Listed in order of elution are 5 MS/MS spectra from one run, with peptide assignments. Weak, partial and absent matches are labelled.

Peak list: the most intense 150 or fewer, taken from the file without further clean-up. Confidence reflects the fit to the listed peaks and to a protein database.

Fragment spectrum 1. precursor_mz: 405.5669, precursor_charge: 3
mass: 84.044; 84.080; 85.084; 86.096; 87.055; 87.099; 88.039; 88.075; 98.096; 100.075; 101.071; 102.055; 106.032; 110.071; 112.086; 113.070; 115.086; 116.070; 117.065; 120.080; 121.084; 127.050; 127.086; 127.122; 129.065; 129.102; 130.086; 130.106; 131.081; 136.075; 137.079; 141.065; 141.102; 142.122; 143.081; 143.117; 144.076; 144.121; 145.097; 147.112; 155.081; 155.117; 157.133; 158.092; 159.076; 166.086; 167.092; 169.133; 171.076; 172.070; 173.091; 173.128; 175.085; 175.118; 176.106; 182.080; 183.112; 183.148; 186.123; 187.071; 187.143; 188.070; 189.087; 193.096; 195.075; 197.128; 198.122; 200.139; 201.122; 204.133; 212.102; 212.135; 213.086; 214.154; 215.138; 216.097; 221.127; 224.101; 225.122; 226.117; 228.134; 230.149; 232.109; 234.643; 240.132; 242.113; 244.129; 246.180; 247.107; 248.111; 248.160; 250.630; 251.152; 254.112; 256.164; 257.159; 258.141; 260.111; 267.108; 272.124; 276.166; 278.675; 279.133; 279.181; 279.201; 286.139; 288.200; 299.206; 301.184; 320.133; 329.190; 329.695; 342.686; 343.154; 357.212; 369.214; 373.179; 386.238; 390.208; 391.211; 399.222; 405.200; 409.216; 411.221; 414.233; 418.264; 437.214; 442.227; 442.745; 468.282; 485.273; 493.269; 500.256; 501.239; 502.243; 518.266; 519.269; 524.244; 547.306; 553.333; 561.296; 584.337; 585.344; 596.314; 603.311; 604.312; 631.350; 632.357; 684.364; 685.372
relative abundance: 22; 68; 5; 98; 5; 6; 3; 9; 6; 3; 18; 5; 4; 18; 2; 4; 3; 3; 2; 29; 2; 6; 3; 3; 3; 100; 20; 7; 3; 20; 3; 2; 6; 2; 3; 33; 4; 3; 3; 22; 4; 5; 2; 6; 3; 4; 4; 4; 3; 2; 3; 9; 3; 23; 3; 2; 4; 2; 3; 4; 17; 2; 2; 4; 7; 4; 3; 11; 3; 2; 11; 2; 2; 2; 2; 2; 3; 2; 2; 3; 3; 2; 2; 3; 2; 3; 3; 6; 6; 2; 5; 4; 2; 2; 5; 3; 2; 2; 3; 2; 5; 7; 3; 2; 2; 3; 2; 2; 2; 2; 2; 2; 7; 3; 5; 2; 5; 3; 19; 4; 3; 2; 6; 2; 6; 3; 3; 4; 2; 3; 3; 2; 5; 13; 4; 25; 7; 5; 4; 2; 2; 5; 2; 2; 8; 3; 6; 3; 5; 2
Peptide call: (+57.02)-LKDAVIQNTR
Confidence in the match: likely
Runners-up: nothing close
Fragment matches:
- 175.118: y1+
- 276.166: y2+
- 390.208: y3+
- 518.266: y4+
- 631.350: y5+
- 299.206: b2+
- 414.233: b3+
- 485.273: b4+
- 584.337: b5+
- 158.092: y1-NH3+
- 373.179: y3-NH3+
- 500.256: y4-H2O+
- 501.239: y4-NH3+
- 250.630: y4-H2O++
- 141.102: b2-H2O++
- 143.117: a1+
- 386.238: a3+
- 286.139: int(DAV)
- 399.222: int(DAVI)
- 84.044: immonium Q-NH3
- 84.080: immonium K-NH3
- 86.096: immonium L/I
- 87.055: immonium N
- 88.039: immonium D
- 101.071: immonium Q
- 112.086: immonium R-NH3
- 85.084: immonium K-NH3 isotope
- 87.099: immonium L/I isotope
- 144.121: a1+ isotope
- 391.211: y3+ isotope
- 502.243: y4-NH3+ isotope
- 519.269: y4+ isotope
- 585.344: b5+ isotope
- 632.357: y5+ isotope

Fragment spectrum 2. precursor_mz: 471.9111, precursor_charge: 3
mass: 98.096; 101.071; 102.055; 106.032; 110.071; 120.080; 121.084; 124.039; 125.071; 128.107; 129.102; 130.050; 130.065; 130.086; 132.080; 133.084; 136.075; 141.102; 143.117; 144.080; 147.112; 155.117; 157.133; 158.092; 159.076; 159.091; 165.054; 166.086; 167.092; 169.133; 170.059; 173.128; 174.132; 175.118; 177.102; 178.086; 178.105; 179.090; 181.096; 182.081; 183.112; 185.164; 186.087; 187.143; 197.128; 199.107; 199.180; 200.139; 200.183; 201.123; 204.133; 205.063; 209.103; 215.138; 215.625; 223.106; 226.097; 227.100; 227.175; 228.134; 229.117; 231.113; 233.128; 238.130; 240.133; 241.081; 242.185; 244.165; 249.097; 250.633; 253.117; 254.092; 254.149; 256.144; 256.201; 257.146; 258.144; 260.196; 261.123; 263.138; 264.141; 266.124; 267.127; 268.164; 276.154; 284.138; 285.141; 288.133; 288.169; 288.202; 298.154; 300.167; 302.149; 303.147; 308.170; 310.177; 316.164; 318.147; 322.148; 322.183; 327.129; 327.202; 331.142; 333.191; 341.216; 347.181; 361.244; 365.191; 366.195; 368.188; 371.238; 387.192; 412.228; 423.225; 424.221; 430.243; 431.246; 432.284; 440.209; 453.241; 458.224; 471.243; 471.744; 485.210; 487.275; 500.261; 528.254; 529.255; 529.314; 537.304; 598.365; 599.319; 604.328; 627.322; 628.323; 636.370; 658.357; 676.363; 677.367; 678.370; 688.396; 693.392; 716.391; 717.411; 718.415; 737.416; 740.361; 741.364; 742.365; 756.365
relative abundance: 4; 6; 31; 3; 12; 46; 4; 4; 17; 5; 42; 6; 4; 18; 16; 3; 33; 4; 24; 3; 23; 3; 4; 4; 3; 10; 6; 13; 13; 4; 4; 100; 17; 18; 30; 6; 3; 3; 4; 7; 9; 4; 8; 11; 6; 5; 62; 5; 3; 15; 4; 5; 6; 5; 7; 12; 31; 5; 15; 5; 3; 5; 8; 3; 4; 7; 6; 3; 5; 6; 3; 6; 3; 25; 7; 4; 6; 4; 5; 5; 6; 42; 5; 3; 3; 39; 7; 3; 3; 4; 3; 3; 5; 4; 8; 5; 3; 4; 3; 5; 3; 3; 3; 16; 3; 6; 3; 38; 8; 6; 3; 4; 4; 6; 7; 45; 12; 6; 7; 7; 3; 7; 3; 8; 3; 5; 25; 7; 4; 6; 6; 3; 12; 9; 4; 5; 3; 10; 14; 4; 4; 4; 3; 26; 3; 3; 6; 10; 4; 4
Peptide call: AH(+57.02)VYVEEVPWK
Confidence in the match: toss-up
Runners-up: (+57.02)-AHVYVEEVPWK (long shot)
Too few site-determining ions to place the modification firmly.
Fragment matches (top candidate):
- 147.112: y1+
- 333.191: y2+
- 430.243: y3+
- 215.625: y3++
- 529.314: y4+
- 658.357: y5+
- 266.124: b2+
- 365.191: b3+
- 528.254: b4+
- 627.322: b5+
- 756.365: b6+
- 129.102: y1-H2O+
- 130.086: y1-NH3+
- 316.164: y2-NH3+
- 347.181: b3-H2O+
- 238.130: a2+
- 500.261: a4+
- 102.055: immonium E
- 110.071: immonium H
- 136.075: immonium Y
- 159.091: immonium W
- 267.127: b2+ isotope
- 366.195: b3+ isotope
- 431.246: y3+ isotope
- 529.255: b4+ isotope
- 628.323: b5+ isotope

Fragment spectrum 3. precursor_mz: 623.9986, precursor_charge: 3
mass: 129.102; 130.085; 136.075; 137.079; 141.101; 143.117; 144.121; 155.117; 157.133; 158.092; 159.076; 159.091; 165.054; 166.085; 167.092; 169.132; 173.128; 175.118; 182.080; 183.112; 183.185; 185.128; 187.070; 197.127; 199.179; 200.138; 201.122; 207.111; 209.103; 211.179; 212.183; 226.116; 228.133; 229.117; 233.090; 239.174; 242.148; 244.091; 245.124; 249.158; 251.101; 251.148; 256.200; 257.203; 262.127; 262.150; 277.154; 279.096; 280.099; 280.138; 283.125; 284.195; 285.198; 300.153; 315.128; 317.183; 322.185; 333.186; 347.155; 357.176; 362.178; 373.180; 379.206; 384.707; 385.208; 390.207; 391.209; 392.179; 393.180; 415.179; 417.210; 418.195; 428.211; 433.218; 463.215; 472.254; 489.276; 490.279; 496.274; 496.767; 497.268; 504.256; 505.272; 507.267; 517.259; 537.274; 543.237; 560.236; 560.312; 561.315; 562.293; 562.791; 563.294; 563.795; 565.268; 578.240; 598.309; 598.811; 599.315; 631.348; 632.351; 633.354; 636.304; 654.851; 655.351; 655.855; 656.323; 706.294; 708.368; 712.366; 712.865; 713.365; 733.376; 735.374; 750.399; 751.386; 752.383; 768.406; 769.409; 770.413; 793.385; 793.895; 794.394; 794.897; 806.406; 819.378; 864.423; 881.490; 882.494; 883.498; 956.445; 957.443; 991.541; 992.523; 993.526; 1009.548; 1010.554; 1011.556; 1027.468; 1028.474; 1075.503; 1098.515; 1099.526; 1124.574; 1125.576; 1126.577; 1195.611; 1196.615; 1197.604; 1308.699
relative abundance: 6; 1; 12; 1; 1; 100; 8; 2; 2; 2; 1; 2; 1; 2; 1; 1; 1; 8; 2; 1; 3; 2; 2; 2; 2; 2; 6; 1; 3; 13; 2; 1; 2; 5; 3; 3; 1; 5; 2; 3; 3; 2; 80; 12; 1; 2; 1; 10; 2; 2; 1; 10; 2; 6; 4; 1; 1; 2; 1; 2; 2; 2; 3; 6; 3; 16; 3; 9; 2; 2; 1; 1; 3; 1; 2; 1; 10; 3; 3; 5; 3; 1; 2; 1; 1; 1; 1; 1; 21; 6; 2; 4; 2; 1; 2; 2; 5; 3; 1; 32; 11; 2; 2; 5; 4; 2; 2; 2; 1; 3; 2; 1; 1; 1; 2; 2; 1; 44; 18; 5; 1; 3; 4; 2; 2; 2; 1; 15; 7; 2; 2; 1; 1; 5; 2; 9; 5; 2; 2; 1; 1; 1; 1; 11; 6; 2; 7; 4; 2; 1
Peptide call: (+57.02)-LLYDLADQLHAAVGASR
Confidence in the match: likely
Runners-up: nothing close
Fragment matches:
- 175.118: y1+
- 262.150: y2+
- 333.186: y3+
- 390.207: y4+
- 489.276: y5+
- 560.312: y6+
- 631.348: y7+
- 768.406: y8+
- 384.707: y8++
- 881.490: y9+
- 1009.548: y10+
- 1124.574: y11+
- 562.791: y11++
- 1195.611: y12+
- 598.309: y12++
- 1308.699: y13+
- 654.851: y13++
- 712.366: y14++
- 793.895: y15++
- 284.195: b2+
- 158.092: y1-NH3+
- 245.124: y2-NH3+
- 373.180: y4-NH3+
- 750.399: y8-H2O+
- 751.386: y8-NH3+
- 991.541: y10-H2O+
- 992.523: y10-NH3+
- 496.274: y10-H2O++
- 496.767: y10-NH3++
- 143.117: a1+
- 256.200: a2+
- 157.133: int(LA-CO)
- 159.076: int(AS)
- 185.128: int(LA)
- 187.070: int(AD)
- 201.122: int(DL-CO)
- 209.103: int(HA)
- 228.133: int(AVG)
- 229.117: int(DL)
- 242.148: int(QL)
- 244.091: int(DQ)
- 249.158: int(LY-CO)
- 251.101: int(YD-CO)
- 251.148: int(LH)
- 277.154: int(LY)
- 279.096: int(YD)
- 280.138: int(HAA)
- 300.153: int(DLA)
- 315.128: int(ADQ)
- 322.185: int(LHA)
- 357.176: int(DQL)
- 379.206: int(QLH)
- 392.179: int(LYD)
- 415.179: int(DLAD)
- 428.211: int(LADQ)
- 463.215: int(YDLA)
- 136.075: immonium Y
- 137.079: immonium Y isotope
- 144.121: a1+ isotope
- 257.203: a2+ isotope
- 280.099: int(YD) isotope
- 285.198: b2+ isotope
- 385.208: y8++ isotope
- 391.209: y4+ isotope
- 393.180: int(LYD) isotope
- 490.279: y5+ isotope
- 497.268: y10-NH3++ isotope
- 561.315: y6+ isotope
- 563.294: y11++ isotope
- 563.795: y11++ 2nd isotope
- 598.811: y12++ isotope
- 599.315: y12++ 2nd isotope
- 632.351: y7+ isotope
- 633.354: y7+ 2nd isotope
- 655.351: y13++ isotope
- 655.855: y13++ 2nd isotope
- 712.865: y14++ isotope
- 713.365: y14++ 2nd isotope
- 769.409: y8+ isotope
- 770.413: y8+ 2nd isotope
- 794.394: y15++ isotope
- 794.897: y15++ 2nd isotope
- 882.494: y9+ isotope
- 883.498: y9+ 2nd isotope
- 993.526: y10-NH3+ isotope
- 1010.554: y10+ isotope
- 1011.556: y10+ 2nd isotope
- 1125.576: y11+ isotope
- 1126.577: y11+ 2nd isotope
- 1196.615: y12+ isotope

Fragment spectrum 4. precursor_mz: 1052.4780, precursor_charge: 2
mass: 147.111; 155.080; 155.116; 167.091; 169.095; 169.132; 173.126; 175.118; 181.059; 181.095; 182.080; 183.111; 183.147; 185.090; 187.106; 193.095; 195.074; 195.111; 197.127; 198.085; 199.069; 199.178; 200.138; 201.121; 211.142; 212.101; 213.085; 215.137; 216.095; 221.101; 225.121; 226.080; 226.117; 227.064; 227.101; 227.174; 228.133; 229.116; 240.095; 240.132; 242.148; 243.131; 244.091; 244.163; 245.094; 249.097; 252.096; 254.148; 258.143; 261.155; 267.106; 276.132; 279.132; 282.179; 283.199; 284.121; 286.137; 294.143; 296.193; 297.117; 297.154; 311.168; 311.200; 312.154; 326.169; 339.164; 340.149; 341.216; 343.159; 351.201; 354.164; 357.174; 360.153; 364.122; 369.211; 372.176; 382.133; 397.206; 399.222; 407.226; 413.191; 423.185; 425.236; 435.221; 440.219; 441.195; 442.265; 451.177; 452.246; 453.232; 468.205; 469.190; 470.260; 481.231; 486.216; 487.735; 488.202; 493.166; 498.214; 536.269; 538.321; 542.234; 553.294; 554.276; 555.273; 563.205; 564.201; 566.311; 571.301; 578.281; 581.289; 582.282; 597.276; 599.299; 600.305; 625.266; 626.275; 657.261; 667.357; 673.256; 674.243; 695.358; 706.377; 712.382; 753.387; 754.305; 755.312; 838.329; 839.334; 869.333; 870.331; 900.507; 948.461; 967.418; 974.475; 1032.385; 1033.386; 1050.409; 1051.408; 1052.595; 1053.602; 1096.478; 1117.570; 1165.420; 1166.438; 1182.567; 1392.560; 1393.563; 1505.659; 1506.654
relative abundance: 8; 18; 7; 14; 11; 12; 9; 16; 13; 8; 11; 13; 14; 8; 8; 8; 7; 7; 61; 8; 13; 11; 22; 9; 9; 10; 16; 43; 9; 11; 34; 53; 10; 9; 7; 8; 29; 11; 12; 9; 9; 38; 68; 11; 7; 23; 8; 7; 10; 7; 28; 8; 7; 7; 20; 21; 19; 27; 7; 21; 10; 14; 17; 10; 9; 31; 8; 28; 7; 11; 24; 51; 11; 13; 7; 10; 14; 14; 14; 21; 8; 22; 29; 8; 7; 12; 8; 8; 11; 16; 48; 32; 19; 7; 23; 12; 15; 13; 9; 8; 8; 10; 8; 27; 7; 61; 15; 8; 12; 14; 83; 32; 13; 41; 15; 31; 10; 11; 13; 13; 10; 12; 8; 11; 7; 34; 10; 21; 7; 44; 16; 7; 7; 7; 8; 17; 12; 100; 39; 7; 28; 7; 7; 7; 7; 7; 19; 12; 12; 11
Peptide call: EIENLILNDPDFQHEDY
Confidence in the match: near certain
Runners-up: nothing close
Fragment matches:
- 182.080: y1+
- 563.205: y4+
- 838.329: y6+
- 1050.409: y8+
- 1392.560: y11+
- 243.131: b2+
- 372.176: b3+
- 486.216: b4+
- 599.299: b5+
- 712.382: b6+
- 673.256: y5-H2O+
- 674.243: y5-NH3+
- 225.121: b2-H2O+
- 354.164: b3-H2O+
- 468.205: b4-H2O+
- 469.190: b4-NH3+
- 581.289: b5-H2O+
- 695.358: b6-NH3+
- 215.137: a2+
- 571.301: a5+
- 339.164: int(IEN-H2O)
- 341.216: int(NLI)
- 343.159: int(LND)
- 357.174: int(IEN)
- 360.153: int(PDF)
- 364.122: int(HED-H2O)
- 382.133: int(HED)
- 413.191: int(FQH)
- 470.260: int(IENL)
- 542.234: int(FQHE)
- 625.266: int(PDFQH)
- 754.305: int(PDFQHE)
- 600.305: b5+ isotope
- 626.275: int(PDFQH) isotope
- 755.312: int(PDFQHE) isotope
- 839.334: y6+ isotope
- 1051.408: y8+ isotope
- 1393.563: y11+ isotope

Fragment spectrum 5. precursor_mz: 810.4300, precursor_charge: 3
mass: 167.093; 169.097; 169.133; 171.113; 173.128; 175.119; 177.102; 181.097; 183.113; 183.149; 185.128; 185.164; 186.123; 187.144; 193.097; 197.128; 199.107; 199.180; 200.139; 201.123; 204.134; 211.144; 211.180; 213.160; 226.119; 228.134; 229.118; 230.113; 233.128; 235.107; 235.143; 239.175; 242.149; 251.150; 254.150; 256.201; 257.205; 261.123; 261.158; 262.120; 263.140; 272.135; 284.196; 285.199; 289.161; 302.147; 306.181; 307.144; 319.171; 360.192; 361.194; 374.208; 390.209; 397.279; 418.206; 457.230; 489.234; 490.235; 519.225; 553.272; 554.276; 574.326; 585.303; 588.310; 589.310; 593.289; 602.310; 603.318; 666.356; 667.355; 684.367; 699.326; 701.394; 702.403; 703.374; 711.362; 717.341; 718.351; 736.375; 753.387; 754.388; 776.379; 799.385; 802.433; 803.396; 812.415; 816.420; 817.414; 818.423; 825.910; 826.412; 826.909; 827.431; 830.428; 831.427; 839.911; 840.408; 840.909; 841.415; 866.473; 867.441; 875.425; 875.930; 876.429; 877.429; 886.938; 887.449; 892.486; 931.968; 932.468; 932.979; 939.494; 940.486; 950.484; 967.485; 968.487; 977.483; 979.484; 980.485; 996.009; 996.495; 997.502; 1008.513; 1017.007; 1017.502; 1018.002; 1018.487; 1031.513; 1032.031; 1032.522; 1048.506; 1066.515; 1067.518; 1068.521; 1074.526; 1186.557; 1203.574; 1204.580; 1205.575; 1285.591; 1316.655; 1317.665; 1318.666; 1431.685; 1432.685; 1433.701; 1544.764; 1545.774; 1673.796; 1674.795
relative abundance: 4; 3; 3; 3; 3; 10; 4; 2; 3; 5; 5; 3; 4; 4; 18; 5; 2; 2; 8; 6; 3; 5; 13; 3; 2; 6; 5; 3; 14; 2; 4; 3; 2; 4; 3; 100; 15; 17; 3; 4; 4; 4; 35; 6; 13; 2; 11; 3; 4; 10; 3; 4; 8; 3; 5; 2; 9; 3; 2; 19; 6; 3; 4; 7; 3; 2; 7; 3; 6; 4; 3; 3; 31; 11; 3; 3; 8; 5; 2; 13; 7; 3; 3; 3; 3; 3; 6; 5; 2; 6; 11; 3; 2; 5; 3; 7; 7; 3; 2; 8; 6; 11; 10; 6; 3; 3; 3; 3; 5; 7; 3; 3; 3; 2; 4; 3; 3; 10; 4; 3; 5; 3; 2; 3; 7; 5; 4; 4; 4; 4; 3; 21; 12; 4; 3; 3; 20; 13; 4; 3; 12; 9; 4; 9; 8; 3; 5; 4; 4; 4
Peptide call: (+57.02)-LILPYVELDLHSYDLGIENR
Confidence in the match: very likely
Runners-up: nothing close
Fragment matches:
- 175.119: y1+
- 289.161: y2+
- 418.206: y3+
- 588.310: y5+
- 701.394: y6+
- 816.420: y7+
- 979.484: y8+
- 1066.515: y9+
- 1203.574: y10+
- 1316.655: y11+
- 1431.685: y12+
- 1544.764: y13+
- 1673.796: y14+
- 886.938: y15++
- 1017.007: y17++
- 171.113: b1+
- 284.196: b2+
- 397.279: b3+
- 272.135: y2-NH3+
- 684.367: y6-NH3+
- 799.385: y7-NH3+
- 1048.506: y9-H2O+
- 1186.557: y10-NH3+
- 593.289: y10-H2O++
- 256.201: a2+
- 183.149: int(LP-CO)
- 201.123: int(VE-CO)
- 211.144: int(LP)
- 229.118: int(VE)
- 233.128: int(PY-CO)
- 235.143: int(YV-CO)
- 251.150: int(LH)
- 261.123: int(PY)
- 263.140: int(YV)
- 360.192: int(PYV)
- 374.208: int(LPY)
- 457.230: int(VELD)
- 489.234: int(PYVE)
- 717.341: int(PYVELD)
- 257.205: a2+ isotope
- 285.199: b2+ isotope
- 361.194: int(PYV) isotope
- 490.235: int(PYVE) isotope
- 589.310: y5+ isotope
- 702.403: y6+ isotope
- 718.351: int(PYVELD) isotope
- 980.485: y8+ isotope
- 1017.502: y17++ isotope
- 1018.002: y17++ 2nd isotope
- 1067.518: y9+ isotope
- 1068.521: y9+ 2nd isotope
- 1204.580: y10+ isotope
- 1205.575: y10+ 2nd isotope
- 1317.665: y11+ isotope
- 1318.666: y11+ 2nd isotope
- 1432.685: y12+ isotope
- 1433.701: y12+ 2nd isotope
- 1545.774: y13+ isotope
- 1674.795: y14+ isotope

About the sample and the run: For digestion, trypsin was used. These are HCD spectra.